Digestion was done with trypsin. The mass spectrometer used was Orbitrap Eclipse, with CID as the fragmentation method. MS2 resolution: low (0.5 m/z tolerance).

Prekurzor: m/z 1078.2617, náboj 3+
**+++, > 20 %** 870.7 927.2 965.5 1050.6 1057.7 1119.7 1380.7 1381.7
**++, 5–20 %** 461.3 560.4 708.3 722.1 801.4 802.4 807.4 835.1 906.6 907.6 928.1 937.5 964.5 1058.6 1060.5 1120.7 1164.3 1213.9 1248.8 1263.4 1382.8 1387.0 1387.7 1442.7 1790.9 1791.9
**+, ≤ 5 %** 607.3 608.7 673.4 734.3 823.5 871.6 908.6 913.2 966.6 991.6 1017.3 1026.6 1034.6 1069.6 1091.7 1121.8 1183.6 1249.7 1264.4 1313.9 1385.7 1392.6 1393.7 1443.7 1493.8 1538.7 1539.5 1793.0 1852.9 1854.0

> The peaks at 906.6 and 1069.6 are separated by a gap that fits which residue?
The two peaks differ by 163.0; this matches tyrosine (Y), residue mass 163.1.

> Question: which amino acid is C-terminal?
The residue is arginine (R).

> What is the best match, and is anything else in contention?
[+304.2071]-RPPPAPAQPPEPEALPTIYVVTPTYAR, probability 99%

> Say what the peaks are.
461.3,b1
560.4,b8(2+)
607.3,y5
708.3,y6
722.1,b11(2+)
807.4,y7
823.5,b5
835.1,b13(2+)
870.7,b14(2+)
906.6,y8
927.2,b15(2+)
991.6,b7
1057.7,y19(2+)
1069.6,y9
1091.7,a8
1119.7,b8
1120.7,b8 isotope
1164.3,b19(2+)
1213.9,b20(2+)
1263.4,b21(2+)
1380.7,y12
1381.7,y12 isotope
1387.0,y26(2+)
1442.7,b11
1443.7,b11 isotope
1493.8,y13
1790.9,y16
1791.9,y16 isotope
1852.9,b15
1854.0,b15 isotope